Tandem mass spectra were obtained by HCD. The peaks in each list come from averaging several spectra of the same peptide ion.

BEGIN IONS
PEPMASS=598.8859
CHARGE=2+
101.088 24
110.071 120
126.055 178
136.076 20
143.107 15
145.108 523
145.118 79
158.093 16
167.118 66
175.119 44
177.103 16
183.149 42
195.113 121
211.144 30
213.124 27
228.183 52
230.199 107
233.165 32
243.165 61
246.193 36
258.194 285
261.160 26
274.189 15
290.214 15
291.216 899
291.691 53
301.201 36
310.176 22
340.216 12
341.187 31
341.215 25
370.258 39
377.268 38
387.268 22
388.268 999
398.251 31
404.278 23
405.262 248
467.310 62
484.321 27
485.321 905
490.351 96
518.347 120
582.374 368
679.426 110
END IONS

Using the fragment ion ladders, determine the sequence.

The precursor ion (m/z 598.8859, charge 2+) has a neutral mass of 1195.757 Da.

y series, read from the C-terminus, beginning at water plus a proton (19.018):
y1 291.216: +272.198 = K(+144.10)
y2 388.268: +97.052 = P
y3 485.321: +97.053 = P
y4 582.374: +97.053 = P
y5 679.426: +97.052 = P
Intact peptide (MH+) less the final y ion: 517.34 = a gap that could be K(+144.10) + T, after taking off the terminal +144.10

b fragments, read from the N-terminus, starting with one proton (1.007):
b1 258.194: +257.187 = L/I with the terminal +144.10
b2 405.262: +147.068 = F
b3 518.347: +113.085 = L/I

This spectrum was matched to (+144.10)-IFLPPPPK(+144.10), which has a computed mass of 1195.757 Da. The steps do not tell L from I, so the letters chosen there are not shown by the ladders.

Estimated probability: 99%
Peak annotations: y1 (291.216) | y2 (388.268) | y3 (485.321) | y4 (582.374) | y4++ (291.691) | y5 (679.426) | y5++ (340.216) | b1 (258.194) | b2 (405.262) | b3 (518.347) | y1-NH3 (274.189) | y2-H2O (370.258) | y3-H2O (467.310) | a1 (230.199) | a2 (377.268) | a3 (490.351) | int. PP-CO (167.118) | int. LP-CO (183.149) | int. PP (195.113) | int. LP (211.144) | int. FL-CO (233.165) | int. FL (261.160) | intact tag (145.108)